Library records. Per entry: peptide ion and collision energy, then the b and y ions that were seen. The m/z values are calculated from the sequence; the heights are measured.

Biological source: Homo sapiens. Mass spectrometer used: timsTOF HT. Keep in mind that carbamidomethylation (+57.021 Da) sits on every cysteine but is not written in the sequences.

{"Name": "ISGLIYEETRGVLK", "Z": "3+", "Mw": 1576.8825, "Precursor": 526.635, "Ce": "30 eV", "mz": [258.145,371.229,401.743,416.287,466.264,547.796,572.388,604.338,660.880,673.436,689.390,732.906,802.478,931.521,1094.584,1207.668,1318.700], "RelativeIntensity": [40,7,24,38,26,38,18,26,23,34,67,100,36,21,46,10,10], "ann": ["b3+","b4+","y7++","y4+","y8++","y9++","y5+","y10++","y11++","y6+","y12++","y13++","y7+","y8+","y9+","y10+","b12+"]}

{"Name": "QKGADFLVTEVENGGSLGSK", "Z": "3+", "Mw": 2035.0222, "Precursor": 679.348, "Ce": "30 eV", "mz": [291.166,545.282,548.304,589.288,605.325,638.823,647.315,719.368,760.399,768.899,848.411,859.467,945.466,947.479,1076.522,1177.570], "RelativeIntensity": [81,77,27,77,38,59,36,28,60,100,37,54,31,49,25,33], "ann": ["y3+","b10++","y6+","y12++","y7+","y13++","b6+","y8+","b7+","y15++","y9+","b8+","b19++","y10+","y11+","y12+"]}

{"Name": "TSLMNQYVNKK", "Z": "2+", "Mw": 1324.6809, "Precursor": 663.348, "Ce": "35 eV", "mz": [389.251,488.319,651.382,675.313,779.441,838.376,893.484,1024.524,1137.609], "RelativeIntensity": [100,37,65,41,60,45,75,87,65], "ann": ["y3+","y4+","y5+","b6+","y6+","b7+","y7+","y8+","y9+"]}